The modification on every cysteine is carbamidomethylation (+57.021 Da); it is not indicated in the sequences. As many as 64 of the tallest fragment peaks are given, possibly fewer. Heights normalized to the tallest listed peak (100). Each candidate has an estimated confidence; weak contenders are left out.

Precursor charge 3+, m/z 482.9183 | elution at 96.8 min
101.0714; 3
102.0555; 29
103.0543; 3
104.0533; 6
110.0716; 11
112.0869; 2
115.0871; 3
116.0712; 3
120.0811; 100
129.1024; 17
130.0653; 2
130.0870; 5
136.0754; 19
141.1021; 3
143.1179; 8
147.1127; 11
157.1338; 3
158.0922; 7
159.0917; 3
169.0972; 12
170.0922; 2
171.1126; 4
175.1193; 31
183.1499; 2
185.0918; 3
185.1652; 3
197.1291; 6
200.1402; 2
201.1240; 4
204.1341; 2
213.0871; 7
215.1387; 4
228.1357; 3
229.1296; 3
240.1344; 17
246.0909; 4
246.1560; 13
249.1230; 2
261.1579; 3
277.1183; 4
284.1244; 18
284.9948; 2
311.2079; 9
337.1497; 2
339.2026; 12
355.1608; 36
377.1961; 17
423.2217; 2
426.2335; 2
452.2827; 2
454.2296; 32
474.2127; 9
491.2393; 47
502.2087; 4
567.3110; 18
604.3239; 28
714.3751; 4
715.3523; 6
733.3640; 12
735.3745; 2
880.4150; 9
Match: DPAAVLFEINMAR
Confidence: 99%
Modified residues: none
Chemical formula: C64H103N17O19S
Theoretical neutral mass: 1445.7337 Da
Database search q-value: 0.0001
Protein's organism: Phaeocystis antarctica
Neutral mass: 1445.733 Da
Stretches of unproven order: D1-P2
Fragment ions:
- E immonium, 102.0555
- M immonium, 104.0533
- R-NH3 immonium, 112.0869
- F immonium, 120.0811
- internal PA-CO, 141.1021
- internal AV-CO, 143.1179
- y1-NH3, 158.0922
- internal PA, 169.0972
- internal AV, 171.1126
- y1, 175.1193
- a2, 185.0918
- internal IN-CO, 200.1402
- b2, 213.0871
- internal IN, 228.1357
- y2-NH3, 229.1296
- internal PAA, 240.1344
- internal NM, 246.0909
- y2, 246.1560
- internal FE-CO, 249.1230
- internal LF, 261.1579
- internal FE, 277.1183
- b3, 284.1244
- b4-H2O, 337.1497
- internal PAAV, 339.2026
- b4, 355.1608
- y3, 377.1961
- a5, 426.2335
- b5, 454.2296
- y4-NH3, 474.2127
- y4, 491.2393
- b6, 567.3110
- y5, 604.3239
- b7, 714.3751
- y6-H2O, 715.3523
- y6, 733.3640

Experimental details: Derived from Phaeocystis antarctica. Proteins were cut into peptides with trypsin. Note that the instrument was Q Exactive.